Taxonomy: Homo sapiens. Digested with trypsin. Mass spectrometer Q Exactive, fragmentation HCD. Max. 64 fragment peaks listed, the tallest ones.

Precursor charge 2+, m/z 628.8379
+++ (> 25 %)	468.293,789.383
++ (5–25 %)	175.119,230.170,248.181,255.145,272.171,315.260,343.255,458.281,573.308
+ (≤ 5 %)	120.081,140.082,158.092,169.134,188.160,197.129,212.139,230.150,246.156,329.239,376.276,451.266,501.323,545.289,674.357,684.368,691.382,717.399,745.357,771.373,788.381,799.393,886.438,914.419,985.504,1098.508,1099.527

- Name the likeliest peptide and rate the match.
  [+229.1629]-LDDTDPVPR, secure, 99%

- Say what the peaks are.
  {"y1-NH3": 158.092, "internal-PV-CO": 169.134, "y1": 175.119, "internal-PV": 197.129, "whole tag": 230.170, "y2-NH3": 255.145, "y2": 272.171, "a1": 315.260, "b1": 343.255, "y4-NH3": 451.266, "b2": 458.281, "y4": 468.293, "b3": 573.308, "b4": 674.357, "y6": 684.368, "b5-H2O": 771.373, "b5": 789.383, "y7": 799.393, "b6": 886.438, "y8": 914.419, "b7": 985.504}

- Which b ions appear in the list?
  b1, b2, b3, b4, b5, b6 and b7.

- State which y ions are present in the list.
  y1, y2, y4, y6, y7 and y8.

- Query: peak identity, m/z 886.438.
  The peak at m/z 886.438 is assigned to b6, which represents the first 6 residues (LDDTDP), charge 1+.

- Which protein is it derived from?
  Synaptosomal-associated protein 29 (SNAP29, O95721), residues 170 to 178.